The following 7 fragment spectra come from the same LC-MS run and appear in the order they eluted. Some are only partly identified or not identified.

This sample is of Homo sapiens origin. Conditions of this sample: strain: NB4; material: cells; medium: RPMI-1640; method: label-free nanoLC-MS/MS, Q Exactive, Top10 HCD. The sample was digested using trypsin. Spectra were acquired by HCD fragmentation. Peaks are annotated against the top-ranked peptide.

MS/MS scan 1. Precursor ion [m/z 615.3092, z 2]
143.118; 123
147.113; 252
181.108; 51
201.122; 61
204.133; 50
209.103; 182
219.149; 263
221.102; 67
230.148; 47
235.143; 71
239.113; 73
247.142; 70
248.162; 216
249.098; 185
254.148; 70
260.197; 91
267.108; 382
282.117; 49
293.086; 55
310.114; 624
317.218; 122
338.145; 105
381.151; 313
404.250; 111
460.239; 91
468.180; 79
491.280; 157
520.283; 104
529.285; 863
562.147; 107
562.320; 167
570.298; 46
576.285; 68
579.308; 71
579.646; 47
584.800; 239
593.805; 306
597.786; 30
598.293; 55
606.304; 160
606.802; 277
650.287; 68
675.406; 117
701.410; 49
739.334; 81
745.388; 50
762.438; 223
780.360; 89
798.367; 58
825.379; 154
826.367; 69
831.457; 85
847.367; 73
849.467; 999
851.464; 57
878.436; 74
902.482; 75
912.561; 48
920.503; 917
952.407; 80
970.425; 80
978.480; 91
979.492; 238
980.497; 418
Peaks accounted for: 147.113 y1+; 181.108 internal HA-CO; 201.122 internal SL; 209.103 internal HA; 260.197 y2+; 282.117 a2+; 310.114 b2+; 317.218 y3+; 381.151 b3+; 404.250 y4+; 468.180 b4+; 491.280 y5+; 520.283 y11-H2O++; 529.285 y11++; 562.320 y6+; 606.304 precursor-H2O++; 606.802 precursor-NH3++; 650.287 b6-H2O+; 675.406 y7+; 739.334 b7+; 762.438 y8+; 826.367 b8+; 831.457 y9-H2O+; 849.467 y9+; 920.503 y10+; 952.407 b10-H2O+; 970.425 b10+
What it could be:
- [+43.0058]-EHASSLASSGLK (prob. 99%)
Formula: C50H84N16O20 | Calculated monoisotopic mass: 1228.6048 Da | Bonds covered: 11 of 11 | Protein: ELKS/Rab6-interacting/CAST family member 1 (ERC1, Q8IUD2) | Residues whose order the peaks leave open: none

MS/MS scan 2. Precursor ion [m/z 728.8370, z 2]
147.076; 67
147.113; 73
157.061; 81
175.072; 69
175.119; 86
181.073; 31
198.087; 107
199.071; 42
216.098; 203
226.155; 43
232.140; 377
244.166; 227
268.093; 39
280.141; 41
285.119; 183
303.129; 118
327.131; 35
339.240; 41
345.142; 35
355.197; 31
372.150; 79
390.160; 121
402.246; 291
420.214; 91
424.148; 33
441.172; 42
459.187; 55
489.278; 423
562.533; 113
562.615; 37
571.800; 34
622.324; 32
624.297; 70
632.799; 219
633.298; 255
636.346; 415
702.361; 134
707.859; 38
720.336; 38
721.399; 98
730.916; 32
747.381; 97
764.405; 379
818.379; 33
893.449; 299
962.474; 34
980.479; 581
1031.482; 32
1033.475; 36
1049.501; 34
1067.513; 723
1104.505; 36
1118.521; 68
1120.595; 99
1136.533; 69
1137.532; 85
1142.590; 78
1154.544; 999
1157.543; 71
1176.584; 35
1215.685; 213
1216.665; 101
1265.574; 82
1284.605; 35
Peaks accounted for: 147.076 a2+; 157.061 b2-H2O+; 175.072 b2+; 175.119 y1+; 198.087 internal SQ-H2O; 216.098 internal SQ; 232.140 y2+; 285.119 b3-H2O+; 303.129 b3+; 327.131 internal SQ[+0.9840]Q-H2O; 345.142 internal SQ[+0.9840]Q; 372.150 b4-H2O+; 390.160 b4+; 402.246 y4+; 459.187 b5-H2O+; 489.278 y5+; 632.799 y12-H2O++; 633.298 y12-H2O++ isotope; 636.346 y6+; 747.381 y7-NH3+; 764.405 y7+; 893.449 y8+; 962.474 y9-H2O+; 980.479 y9+; 1049.501 y10-H2O+; 1067.513 y10+; 1136.533 y11-H2O+; 1137.532 y11-H2O+ isotope; 1154.544 y11+; 1265.574 y12-NH3+
What it could be:
- SSQSSSQ[+0.9840]QFSGIGR (prob. 99%)
Formula: C58H93N19O25 | Calculated monoisotopic mass: 1455.6590 Da | Bonds covered: 11 of 13 | Protein: Probable ATP-dependent RNA helicase DDX17 (DDX17, Q92841) | Residues whose order the peaks leave open: G11-I12

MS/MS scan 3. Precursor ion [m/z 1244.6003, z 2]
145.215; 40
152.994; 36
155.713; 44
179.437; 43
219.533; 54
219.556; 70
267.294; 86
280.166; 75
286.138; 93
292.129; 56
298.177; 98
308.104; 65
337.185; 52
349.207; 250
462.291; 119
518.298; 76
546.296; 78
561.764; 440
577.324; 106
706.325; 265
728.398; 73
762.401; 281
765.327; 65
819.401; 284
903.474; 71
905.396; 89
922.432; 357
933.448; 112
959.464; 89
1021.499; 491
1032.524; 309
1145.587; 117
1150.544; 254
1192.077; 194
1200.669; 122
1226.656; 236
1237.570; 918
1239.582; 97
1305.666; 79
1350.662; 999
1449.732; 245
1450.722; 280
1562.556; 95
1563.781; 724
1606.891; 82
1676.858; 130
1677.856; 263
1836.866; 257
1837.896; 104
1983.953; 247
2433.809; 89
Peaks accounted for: 349.207 y3+; 462.291 y4+; 577.324 y5+; 762.401 y7+; 905.396 y8-NH3+; 922.432 y8+; 1021.499 y9+; 1150.544 y10+; 1237.570 y11+; 1350.662 y12+; 1449.732 y13+; 1563.781 y14+; 1676.858 y15+; 1836.866 y16+; 1983.953 y17+
What it could be:
- [+42.0106]-M[+15.9949]TTLFC[+57.0215]INVLSEVC[+57.0215]GQDITTK (prob. 90%)
Formula: C105H174N26O37S3 | Calculated monoisotopic mass: 2487.1695 Da | Bonds covered: 14 of 20 | Protein: Serine/threonine-protein phosphatase 2A 65 kDa regulatory subunit A alpha isoform (PPP2R1A, P30153) | Residues whose order the peaks leave open: M1-L4, G15-Q16, T19-K21

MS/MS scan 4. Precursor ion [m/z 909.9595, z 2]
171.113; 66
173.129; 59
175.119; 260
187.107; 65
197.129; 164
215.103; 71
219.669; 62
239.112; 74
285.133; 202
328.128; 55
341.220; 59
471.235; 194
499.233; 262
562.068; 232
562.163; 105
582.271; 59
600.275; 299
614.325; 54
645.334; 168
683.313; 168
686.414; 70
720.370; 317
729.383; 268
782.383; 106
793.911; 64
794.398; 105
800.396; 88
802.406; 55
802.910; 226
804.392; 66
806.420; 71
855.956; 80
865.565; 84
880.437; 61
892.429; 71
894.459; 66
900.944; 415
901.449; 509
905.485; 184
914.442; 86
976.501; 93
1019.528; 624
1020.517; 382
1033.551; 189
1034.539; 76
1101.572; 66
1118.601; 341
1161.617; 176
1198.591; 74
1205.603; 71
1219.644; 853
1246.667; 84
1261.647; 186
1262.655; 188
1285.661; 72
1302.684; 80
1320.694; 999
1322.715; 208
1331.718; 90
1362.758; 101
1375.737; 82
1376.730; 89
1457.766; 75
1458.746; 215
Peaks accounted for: 175.119 y1+; 187.107 a2+; 215.103 b2+; 239.112 internal HT; 285.133 internal FH; 471.235 a4+; 499.233 b4+; 582.271 b5-H2O+; 600.275 b5+; 645.334 y5+; 683.313 b6-H2O+; 720.370 y12-H2O++; 729.383 y12++; 782.383 b7-H2O+; 793.911 y13-H2O++; 794.398 y13-NH3++; 800.396 b7+; 802.910 y13++; 900.944 precursor-H2O++; 901.449 precursor-NH3++; 905.485 y7+; 914.442 b8+; 1019.528 y8+; 1101.572 y9-NH3+; 1118.601 y9+; 1219.644 y10+; 1302.684 y11-H2O+; 1320.694 y11+; 1457.766 y12+
What it could be:
- DVFHTTVNFINQ[+0.9840]NLR (prob. 60%)
- DVFHTTVNFIN[+0.9840]QNLR (prob. 30%)
- DVFHTTVNFINQN[+0.9840]LR (prob. 10%)
Protein: BH3-interacting domain death agonist (BID, P55957)

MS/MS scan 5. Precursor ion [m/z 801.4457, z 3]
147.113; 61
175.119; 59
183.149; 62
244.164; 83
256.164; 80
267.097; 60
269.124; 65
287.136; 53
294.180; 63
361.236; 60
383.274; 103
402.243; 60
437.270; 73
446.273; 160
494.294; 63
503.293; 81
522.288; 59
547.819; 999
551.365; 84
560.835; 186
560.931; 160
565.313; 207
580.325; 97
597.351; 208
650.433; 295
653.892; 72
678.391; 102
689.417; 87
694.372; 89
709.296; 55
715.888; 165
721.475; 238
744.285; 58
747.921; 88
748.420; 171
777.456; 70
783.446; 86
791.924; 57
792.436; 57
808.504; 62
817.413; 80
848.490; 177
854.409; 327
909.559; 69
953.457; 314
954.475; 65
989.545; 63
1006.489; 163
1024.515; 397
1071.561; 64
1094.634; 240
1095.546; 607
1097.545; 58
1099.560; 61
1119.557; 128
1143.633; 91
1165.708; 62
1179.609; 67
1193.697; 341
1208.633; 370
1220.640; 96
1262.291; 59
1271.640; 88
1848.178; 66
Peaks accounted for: 147.113 y1+; 256.164 internal IAA; 269.124 internal TNA-H2O; 287.136 internal TNA; 294.180 y2+; 361.236 b7++; 383.274 b3+; 446.273 b9-H2O++; 503.293 b10-H2O++; 522.288 y4+; 547.819 b11++; 551.365 b5+; 597.351 b12++; 650.433 b6+; 653.892 b13++; 689.417 b14++; 694.372 y6+; 721.475 b7+; 808.504 b8+; 854.409 y7+; 909.559 b9+; 953.457 y8+; 1006.489 y9-H2O+; 1024.515 y9+; 1094.634 b11+; 1095.546 y10+; 1165.708 a12+; 1193.697 b12+; 1208.633 y11+
What it could be:
- RIIPAVASTNAVIAAVC[+57.0215]ATEVFK picked at isotope +1 (prob. 90%)
Formula: C107H181N29O31S | Calculated monoisotopic mass: 2400.3199 Da | Bonds covered: 16 of 22 | Protein: NEDD8-activating enzyme E1 catalytic subunit (UBA3, Q8TBC4) | Residues whose order the peaks leave open: R1-I3, P4-A5, N10-A11, A18-T19, E20-V21

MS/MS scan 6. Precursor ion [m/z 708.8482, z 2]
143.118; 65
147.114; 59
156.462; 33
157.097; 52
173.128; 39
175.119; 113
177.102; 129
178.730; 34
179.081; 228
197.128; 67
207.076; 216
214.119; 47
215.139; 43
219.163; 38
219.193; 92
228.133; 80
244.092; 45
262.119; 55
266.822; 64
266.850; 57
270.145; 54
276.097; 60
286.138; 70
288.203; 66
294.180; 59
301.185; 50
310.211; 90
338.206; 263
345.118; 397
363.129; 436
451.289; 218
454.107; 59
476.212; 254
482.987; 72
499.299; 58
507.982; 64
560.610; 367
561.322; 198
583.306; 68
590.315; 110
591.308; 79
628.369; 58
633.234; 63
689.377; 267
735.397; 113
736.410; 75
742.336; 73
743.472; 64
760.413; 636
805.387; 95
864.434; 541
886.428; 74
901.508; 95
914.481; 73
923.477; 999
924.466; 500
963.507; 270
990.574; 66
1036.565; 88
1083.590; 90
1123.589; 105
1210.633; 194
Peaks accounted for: 175.119 y1+; 179.081 a1+; 207.076 b1+; 276.097 b2-H2O+; 288.203 y2+; 363.129 b3-H2O+; 476.212 b4-H2O+; 561.322 y4+; 689.377 y5+; 760.413 y6+; 923.477 y7+; 1036.565 y8+; 1123.589 y9+; 1210.633 y10+
What it could be:
- [+43.0058]-YSSLYAQLC[+57.0215]LR (prob. 99%)
Formula: C62H97N17O19S | Calculated monoisotopic mass: 1415.6867 Da | Bonds covered: 9 of 10 | Protein: Eukaryotic translation initiation factor 4 gamma 2 (EIF4G2, P78344) | Residues whose order the peaks leave open: L8-C9

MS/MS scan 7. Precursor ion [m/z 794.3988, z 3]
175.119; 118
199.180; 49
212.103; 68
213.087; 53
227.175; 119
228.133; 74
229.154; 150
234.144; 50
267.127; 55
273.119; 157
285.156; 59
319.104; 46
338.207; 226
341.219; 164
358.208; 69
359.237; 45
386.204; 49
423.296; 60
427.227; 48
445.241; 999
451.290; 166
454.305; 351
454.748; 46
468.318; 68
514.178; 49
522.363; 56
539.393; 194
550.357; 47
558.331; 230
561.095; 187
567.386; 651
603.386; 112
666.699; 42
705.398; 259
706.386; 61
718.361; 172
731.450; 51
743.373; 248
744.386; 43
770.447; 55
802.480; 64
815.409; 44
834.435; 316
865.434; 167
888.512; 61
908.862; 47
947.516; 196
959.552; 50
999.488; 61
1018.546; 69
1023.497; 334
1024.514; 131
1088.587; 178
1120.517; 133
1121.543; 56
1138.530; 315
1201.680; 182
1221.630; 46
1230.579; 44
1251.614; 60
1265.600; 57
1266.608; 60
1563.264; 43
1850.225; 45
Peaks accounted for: 234.144 y2+; 319.104 internal SC[+57.0215]A; 427.227 y4-H2O+; 445.241 y4+; 558.331 y5+; 705.398 y6+; 770.447 b7+; 834.435 y7+; 947.516 y8+; 999.488 b9-H2O+; 1018.546 y9+; 1265.600 y11+; 1266.608 y11+ isotope
What it could be:
- [+43.0058]-KLDSLGLC[+57.0215]SVSC[+57.0215]ALEFIPNSK (prob. 90%)
Formula: C102H169N27O34S2 | Calculated monoisotopic mass: 2380.1767 Da | Bonds covered: 9 of 20 | Protein: Translational activator of cytochrome c oxidase 1 (TACO1, Q9BSH4) | Residues whose order the peaks leave open: K1-L7, C8-V10, S11-C12, P18-N19, S20-K21